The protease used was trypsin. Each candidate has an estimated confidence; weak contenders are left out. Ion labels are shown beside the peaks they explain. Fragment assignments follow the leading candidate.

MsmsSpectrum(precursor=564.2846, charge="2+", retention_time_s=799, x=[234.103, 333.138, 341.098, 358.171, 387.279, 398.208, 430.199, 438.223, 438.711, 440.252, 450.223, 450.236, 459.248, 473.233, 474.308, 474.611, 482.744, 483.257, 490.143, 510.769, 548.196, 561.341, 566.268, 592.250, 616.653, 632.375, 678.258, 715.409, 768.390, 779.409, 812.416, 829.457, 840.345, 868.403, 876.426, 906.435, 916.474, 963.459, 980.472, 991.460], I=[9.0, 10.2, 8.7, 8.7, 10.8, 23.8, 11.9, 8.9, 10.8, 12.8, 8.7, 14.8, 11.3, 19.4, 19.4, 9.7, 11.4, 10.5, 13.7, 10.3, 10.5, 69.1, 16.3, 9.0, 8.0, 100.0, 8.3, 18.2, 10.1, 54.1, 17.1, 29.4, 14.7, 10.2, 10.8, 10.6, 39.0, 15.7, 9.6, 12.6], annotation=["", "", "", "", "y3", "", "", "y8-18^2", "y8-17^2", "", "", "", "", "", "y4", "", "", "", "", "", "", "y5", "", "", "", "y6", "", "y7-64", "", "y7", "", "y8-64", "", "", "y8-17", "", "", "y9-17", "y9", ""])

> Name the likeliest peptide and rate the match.
FSNM(ox)ASSLVR (0.99)